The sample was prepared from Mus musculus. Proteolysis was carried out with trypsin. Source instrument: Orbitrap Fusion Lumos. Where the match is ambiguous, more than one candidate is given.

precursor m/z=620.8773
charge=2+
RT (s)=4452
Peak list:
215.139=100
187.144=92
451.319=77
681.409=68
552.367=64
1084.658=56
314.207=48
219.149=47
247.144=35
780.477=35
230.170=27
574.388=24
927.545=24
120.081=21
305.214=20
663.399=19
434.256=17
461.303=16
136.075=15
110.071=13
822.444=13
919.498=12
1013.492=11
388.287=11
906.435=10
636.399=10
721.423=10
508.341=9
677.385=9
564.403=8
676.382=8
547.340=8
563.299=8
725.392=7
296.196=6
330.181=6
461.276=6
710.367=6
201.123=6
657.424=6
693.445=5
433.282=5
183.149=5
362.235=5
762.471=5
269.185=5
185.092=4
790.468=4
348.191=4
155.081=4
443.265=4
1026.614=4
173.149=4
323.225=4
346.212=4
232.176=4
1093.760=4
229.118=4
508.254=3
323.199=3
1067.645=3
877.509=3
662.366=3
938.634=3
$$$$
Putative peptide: TIVFVETK[TMTpro] 0.50; else TLVFVETK[TMTpro] 0.50
I/L variants: identical fragment masses.
Neutral mass: 1239.740 Da
Peaks accounted for, assuming the first: b2+ 215.139 | a2+ 187.144 | y1+ 451.319 | y3+ 681.409 | y2+ 552.367 | b3+ 314.207 | internal VF-CO 219.149 | internal VF 247.144 | y4+ 780.477 | y5+ 927.545 | F immonium 120.081 | cleaved tag 305.214 | y3-H2O+ 663.399 | b3-H2O+ 296.196 | b4+ 461.276 | internal VE-CO 201.123 | a4+ 433.282 | y4-H2O+ 762.471 | b4-H2O+ 443.265 | y6+ 1026.614 | internal VFV 346.212 | internal VE 229.118